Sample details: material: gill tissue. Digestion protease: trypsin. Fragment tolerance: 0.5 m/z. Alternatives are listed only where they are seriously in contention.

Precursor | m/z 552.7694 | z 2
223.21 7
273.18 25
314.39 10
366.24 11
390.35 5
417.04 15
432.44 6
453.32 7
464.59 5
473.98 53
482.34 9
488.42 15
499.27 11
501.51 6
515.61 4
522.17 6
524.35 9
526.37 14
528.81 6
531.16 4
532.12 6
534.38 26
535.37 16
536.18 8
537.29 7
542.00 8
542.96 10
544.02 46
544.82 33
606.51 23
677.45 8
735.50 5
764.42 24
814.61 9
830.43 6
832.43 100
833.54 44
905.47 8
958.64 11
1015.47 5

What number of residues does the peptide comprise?
10 residues.

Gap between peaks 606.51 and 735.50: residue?
They sit 128.99 apart, and that matches glutamate (E) (residue mass 129.04).

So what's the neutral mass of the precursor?
Applying (m/z − 1.00728) × 2 yields 1103.524 Da.

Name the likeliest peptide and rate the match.
TGNPEPAYQK
Conf.: very high, 99%

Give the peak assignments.
606.51 y5, 735.50 y6, 832.43 y7, 417.04 y7^2, 473.98 y8^2, 273.18 b3, 499.27 b5, 830.43 b8, 544.02 p-18^2, 833.54 y7 13C

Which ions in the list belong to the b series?
b3, b5 and b8.

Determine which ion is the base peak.
m/z 832.43 represents y7, namely the last 7 residues (PEPAYQK), charge 1+.